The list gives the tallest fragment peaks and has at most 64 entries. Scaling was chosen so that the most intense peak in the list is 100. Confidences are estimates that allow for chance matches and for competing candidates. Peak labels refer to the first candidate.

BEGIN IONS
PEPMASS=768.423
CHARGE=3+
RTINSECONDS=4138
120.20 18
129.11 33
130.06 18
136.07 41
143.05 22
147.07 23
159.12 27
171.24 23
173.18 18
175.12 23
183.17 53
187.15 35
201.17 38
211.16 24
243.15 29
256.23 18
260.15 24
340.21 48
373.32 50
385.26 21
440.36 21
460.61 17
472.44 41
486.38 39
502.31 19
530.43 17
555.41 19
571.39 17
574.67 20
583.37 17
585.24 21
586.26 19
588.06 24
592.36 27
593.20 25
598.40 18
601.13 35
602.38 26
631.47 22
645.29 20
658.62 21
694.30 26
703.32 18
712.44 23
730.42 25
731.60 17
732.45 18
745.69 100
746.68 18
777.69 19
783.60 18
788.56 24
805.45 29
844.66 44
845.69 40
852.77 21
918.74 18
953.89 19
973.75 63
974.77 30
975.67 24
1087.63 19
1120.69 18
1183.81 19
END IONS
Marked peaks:
- y1, 147.07
- y2, 260.15
- y3, 373.32
- y4, 472.44
- y5, 571.39
- y6, 658.62
- y7, 745.69
- y8, 844.66
- y9, 973.75
- y11, 1183.81
- y11++, 592.36
- b2, 187.15
- b8, 805.45
- b11, 1120.69
- y1-H2O, 129.11
- b6-H2O, 583.37
- a2, 159.12
- b7-H2O or b14++, 730.42
- imm. F, 120.20
- y7 isotope, 746.68
- y9 isotope, 974.77
Interpretation: VSAQNTFGISDPLEVSSVVIIK
Probability correct: 99%
Monoisotopic mass: 2302.2420 Da
Explained intensity: 39%
Cleavages seen: 12 of 21
Source protein: Titin (TTN, Q8WZ42)

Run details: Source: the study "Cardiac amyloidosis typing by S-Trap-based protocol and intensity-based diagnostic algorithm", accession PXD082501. Organism: Homo sapiens. Protein cleavage by trypsin. Which instrument and fragmentation? Orbitrap Fusion and HCD. Expect fragment mass errors of up to 0.5 m/z.